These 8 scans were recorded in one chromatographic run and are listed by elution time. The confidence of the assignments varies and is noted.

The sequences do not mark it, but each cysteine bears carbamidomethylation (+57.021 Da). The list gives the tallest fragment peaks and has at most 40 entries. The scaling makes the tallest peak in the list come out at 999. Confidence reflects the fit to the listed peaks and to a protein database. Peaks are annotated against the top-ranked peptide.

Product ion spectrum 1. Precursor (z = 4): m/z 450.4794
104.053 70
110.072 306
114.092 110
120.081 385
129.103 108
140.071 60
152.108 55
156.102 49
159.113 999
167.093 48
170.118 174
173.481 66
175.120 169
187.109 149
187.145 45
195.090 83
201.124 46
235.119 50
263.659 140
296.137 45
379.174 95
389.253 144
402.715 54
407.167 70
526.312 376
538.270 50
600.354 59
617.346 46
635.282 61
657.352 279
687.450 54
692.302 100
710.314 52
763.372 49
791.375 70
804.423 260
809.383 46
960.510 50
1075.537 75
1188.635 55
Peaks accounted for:
- 175.120: y1
- 389.253: y2
- 526.312: y3
- 263.659: y3^2+
- 657.352: y4
- 804.423: y5
- 402.715: y5^2+
- 960.510: y7
- 1075.537: y8
- 538.270: y8^2+
- 1188.635: y9
- 187.109: b2
- 159.113: a2
- 167.093: internal-GH-CO
- 195.090: internal-GH
- 296.137: internal-TGH
- 104.053: imm(M)
- 110.072: imm(H)
- 120.081: imm(F)
Call: SVETGHLDGVFMHK[hydroxyisobutyryl]R
Assignment confidence: 0.90
Not ruled out: none found
Molecular formula: C78H123N23O24S; Theoretical neutral mass: 1797.8832 Da; Intensity explained: 72%; Stretches of unproven order: S1-V2, E3-H6, G9-V10

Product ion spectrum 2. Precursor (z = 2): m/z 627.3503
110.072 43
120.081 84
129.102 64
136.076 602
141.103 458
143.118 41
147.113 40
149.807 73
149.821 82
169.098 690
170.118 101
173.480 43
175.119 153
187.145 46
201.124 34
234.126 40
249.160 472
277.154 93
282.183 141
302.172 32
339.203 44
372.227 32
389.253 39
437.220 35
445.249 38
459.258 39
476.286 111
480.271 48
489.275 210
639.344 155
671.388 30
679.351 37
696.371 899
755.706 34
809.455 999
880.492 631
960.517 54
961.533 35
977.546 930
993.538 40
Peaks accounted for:
- 175.119: y1
- 389.253: y2
- 476.286: y3
- 639.344: y4
- 696.371: y5
- 809.455: y6
- 880.492: y7
- 977.546: y8
- 489.275: y8^2+
- 277.154: b2
- 445.249: b4
- 372.227: y2-NH3
- 459.258: y3-NH3
- 679.351: y5-NH3
- 960.517: y8-NH3
- 480.271: y8-H2O^2+
- 249.160: a2
- 141.103: internal-PA-CO
- 169.098: internal-PA
- 282.183: internal-LPA
- 302.172: internal-SK[hydroxyisobutyryl]
- 339.203: internal-PALG
- 136.076: imm(Y)
Call: YLPALGYSK[hydroxyisobutyryl]R
Assignment confidence: 0.90
Not ruled out: none found
Molecular formula: C59H92N14O16; Theoretical neutral mass: 1252.6816 Da; Intensity explained: 89%; Source protein: Tyrosine--tRNA ligase, cytoplasmic (Yars1, Q91WQ3); Species: Mus musculus; Stretches of unproven order: Y1-L2

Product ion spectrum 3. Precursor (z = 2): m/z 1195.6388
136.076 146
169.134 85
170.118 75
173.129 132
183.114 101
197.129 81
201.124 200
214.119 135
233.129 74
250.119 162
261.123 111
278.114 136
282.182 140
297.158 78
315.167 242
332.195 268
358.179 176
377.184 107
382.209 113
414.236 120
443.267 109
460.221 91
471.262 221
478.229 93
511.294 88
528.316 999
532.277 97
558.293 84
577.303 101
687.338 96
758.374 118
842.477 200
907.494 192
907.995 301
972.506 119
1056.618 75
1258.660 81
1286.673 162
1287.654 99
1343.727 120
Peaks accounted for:
- 332.195: y3
- 528.316: y5
- 842.477: y9
- 1056.618: y10
- 1343.727: y13
- 907.494: y17^2+
- 201.124: b2
- 414.236: b4
- 577.303: b5
- 315.167: y3-NH3
- 511.294: y5-NH3
- 183.114: b2-H2O
- 282.182: b3-H2O
- 173.129: a2
- 169.134: internal-VP-CO
- 197.129: internal-VP
- 214.119: internal-VN
- 233.129: internal-YP-CO
- 250.119: internal-NY-CO
- 261.123: internal-YP
- 278.114: internal-NY
- 358.179: internal-YPP
- 377.184: internal-VNY
- 382.209: internal-PVGQ
- 471.262: internal-PPYI
- 478.229: internal-TVNY
- 558.293: internal-PPYIS
- 687.338: internal-PPYISE
- 136.076: imm(Y)
- 907.995: y17^2+ isotope
Call: VTVNYPPYISEAK[hydroxyisobutyryl]GTGVPVGQK
Assignment confidence: 0.40
Not ruled out: none found

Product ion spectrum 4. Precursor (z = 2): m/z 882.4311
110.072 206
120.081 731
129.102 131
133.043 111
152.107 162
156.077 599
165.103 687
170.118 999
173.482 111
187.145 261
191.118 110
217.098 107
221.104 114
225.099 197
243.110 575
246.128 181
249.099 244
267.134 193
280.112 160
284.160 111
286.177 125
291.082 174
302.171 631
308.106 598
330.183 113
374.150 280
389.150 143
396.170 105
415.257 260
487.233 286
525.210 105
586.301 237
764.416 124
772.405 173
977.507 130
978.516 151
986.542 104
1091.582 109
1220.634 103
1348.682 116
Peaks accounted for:
- 156.077: y1
- 243.110: y2
- 374.150: y3
- 487.233: y4
- 586.301: y5
- 772.405: y7
- 986.542: y8
- 308.106: b2
- 225.099: y2-H2O
- 280.112: a2
- 284.160: internal-K[hydroxyisobutyryl]S-H2O
- 286.177: internal-AK[hydroxyisobutyryl]
- 302.171: internal-K[hydroxyisobutyryl]S
- 389.150: internal-CLD
- 110.072: imm(H)
- 120.081: imm(F)
- 133.043: imm(C(cam))
Call: FCLDNGAK[hydroxyisobutyryl]SVVLMSH
Assignment confidence: 0.90
Not ruled out: none found
Molecular formula: C76H122N20O24S2; Theoretical neutral mass: 1762.8382 Da; Intensity explained: 52%; Source protein: Phosphoglycerate kinase 1 (Pgk1, P09411); Species: Mus musculus; Stretches of unproven order: F1-C2, L3-A7, S9-V10

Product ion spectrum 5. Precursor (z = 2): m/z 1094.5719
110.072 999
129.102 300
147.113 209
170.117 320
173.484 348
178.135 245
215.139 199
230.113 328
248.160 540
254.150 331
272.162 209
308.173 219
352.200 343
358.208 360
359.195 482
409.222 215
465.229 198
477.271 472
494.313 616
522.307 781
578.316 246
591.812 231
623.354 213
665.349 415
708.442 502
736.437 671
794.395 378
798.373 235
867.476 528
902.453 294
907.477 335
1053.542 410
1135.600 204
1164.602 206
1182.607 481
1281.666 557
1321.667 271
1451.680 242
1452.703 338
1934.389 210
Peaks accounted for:
- 147.113: y1
- 248.160: y2
- 477.271: y4
- 578.316: y5
- 665.349: y6
- 794.395: y7
- 907.477: y8
- 1135.600: y10
- 1321.667: y11
- 1452.703: y12
- 902.453: y14^2+
- 215.139: b2
- 272.162: b3
- 522.307: b5
- 736.437: b6
- 867.476: b7
- 1053.542: b8
- 1182.607: b9
- 591.812: b9^2+
- 1281.666: b10
- 129.102: y1-H2O
- 358.208: y3-H2O
- 359.195: y3-NH3
- 254.150: b3-H2O
- 1164.602: b9-H2O
- 494.313: a5
- 708.442: a6
- 230.113: internal-TQ
- 308.173: internal-GLH
- 352.200: internal-HK[hydroxyisobutyryl]
- 409.222: internal-TGLH
- 110.072: imm(H)
Call: LTGLHK[hydroxyisobutyryl]MWEVLESTTQTK
Assignment confidence: 0.90
Not ruled out: none found
Molecular formula: C97H158N24O31S; Theoretical neutral mass: 2187.1246 Da; Intensity explained: 86%; Source protein: Spectrin beta chain, non-erythrocytic 1 (Sptbn1, Q62261); Species: Mus musculus; Stretches of unproven order: L1-T2, T15-Q16

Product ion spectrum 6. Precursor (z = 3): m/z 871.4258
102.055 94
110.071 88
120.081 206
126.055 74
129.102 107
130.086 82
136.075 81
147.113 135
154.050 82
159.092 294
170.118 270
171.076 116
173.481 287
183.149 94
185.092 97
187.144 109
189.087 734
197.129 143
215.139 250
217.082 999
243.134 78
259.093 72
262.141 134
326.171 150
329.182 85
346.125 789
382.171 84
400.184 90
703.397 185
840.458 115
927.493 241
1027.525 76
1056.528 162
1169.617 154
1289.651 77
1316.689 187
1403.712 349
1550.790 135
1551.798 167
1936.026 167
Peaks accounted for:
- 147.113: y1
- 262.141: y2
- 703.397: y5
- 840.458: y6
- 927.493: y7
- 1056.528: y8
- 1169.617: y9
- 1316.689: y10
- 1403.712: y11
- 1550.790: y12
- 217.082: b2
- 346.125: b3
- 129.102: y1-H2O
- 130.086: y1-NH3
- 189.087: a2
- 187.144: internal-IT-CO
- 197.129: internal-IT-H2O
- 215.139: internal-IT
- 243.134: internal-EI
- 259.093: internal-EE
- 329.182: internal-NK[hydroxyisobutyryl]
- 102.055: imm(E)
- 110.071: imm(H)
- 120.081: imm(F)
- 159.092: imm(W)
- 1551.798: y12 isotope
Call: SEEITTGSAWFSFLESHNK[hydroxyisobutyryl]LDK
Assignment confidence: 0.85
Not ruled out: none found
Molecular formula: C117H174N28O40; Theoretical neutral mass: 2611.2442 Da; Intensity explained: 78%; Stretches of unproven order: S1-E2, I4-W10, N18-L20

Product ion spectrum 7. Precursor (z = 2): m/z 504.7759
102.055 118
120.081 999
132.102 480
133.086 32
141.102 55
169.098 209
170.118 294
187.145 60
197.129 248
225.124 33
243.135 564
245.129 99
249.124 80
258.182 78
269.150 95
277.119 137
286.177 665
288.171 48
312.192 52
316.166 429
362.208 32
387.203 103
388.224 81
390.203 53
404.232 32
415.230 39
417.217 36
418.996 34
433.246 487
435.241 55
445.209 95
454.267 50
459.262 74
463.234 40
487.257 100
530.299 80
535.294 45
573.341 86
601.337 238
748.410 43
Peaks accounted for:
- 132.102: y1
- 286.177: b2
- 433.246: b3
- 530.299: b4
- 601.337: b5
- 748.410: b6
- 243.135: y2-H2O
- 390.203: y3-H2O
- 269.150: b2-NH3
- 258.182: a2
- 573.341: a5
- 141.102: internal-PA-CO
- 169.098: internal-PA
- 245.129: internal-FP
- 249.124: internal-FE-CO
- 277.119: internal-FE
- 316.166: internal-FPA
- 362.208: internal-K[hydroxyisobutyryl]F
- 445.209: internal-PAFE
- 459.262: internal-K[hydroxyisobutyryl]FP
- 463.234: internal-FPAF
- 102.055: imm(E)
- 120.081: imm(F)
Call: AK[hydroxyisobutyryl]FPAFEL
Assignment confidence: 0.85
Not ruled out: none found
Molecular formula: C50H73N9O13; Theoretical neutral mass: 1007.5328 Da; Intensity explained: 80%; Source protein: Glutathione S-transferase LANCL1 (Lancl1, O89112); Species: Mus musculus; Stretches of unproven order: A1-K2

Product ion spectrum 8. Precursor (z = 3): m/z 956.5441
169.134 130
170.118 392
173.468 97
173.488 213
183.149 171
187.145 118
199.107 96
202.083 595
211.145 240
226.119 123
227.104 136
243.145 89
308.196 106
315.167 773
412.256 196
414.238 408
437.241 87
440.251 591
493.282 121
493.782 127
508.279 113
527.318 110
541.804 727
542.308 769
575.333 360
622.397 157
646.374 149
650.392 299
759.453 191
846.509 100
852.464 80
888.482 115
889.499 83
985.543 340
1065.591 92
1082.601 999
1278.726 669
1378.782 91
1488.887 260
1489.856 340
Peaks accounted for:
- 575.333: y5
- 646.374: y6
- 759.453: y7
- 888.482: y8
- 985.543: y9
- 493.282: y9^2+
- 1082.601: y10
- 541.804: y10^2+
- 1278.726: y12
- 1488.887: y14
- 202.083: b2
- 315.167: b3
- 414.238: b4
- 527.318: b5
- 1378.782: b13
- 1065.591: y10-NH3
- 183.149: internal-PI-CO
- 199.107: internal-PE-CO
- 211.145: internal-PI
- 226.119: internal-PGA
- 227.104: internal-PE
- 308.196: internal-PIP
- 437.241: internal-PPEL
- 440.251: internal-PGAK[hydroxyisobutyryl]
- 508.279: internal-PPELA
- 650.392: internal-PIPGAK[hydroxyisobutyryl]
- 493.782: y9^2+ isotope
- 542.308: y10^2+ isotope
Call: SNLVISDPIPGAK[hydroxyisobutyryl]PLPVPPELAPFVGR with an M+1 precursor
Assignment confidence: 0.40
Not ruled out: none found

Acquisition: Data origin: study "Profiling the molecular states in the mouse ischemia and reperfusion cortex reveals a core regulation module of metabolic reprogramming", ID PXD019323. The origin of the sample is Mus musculus. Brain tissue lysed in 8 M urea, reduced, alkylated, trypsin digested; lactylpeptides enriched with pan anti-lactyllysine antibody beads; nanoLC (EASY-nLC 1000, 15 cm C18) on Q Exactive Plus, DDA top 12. Enzyme used for proteolysis: trypsin. Fragmentation was carried out by HCD, with Q Exactive Plus as the instrument.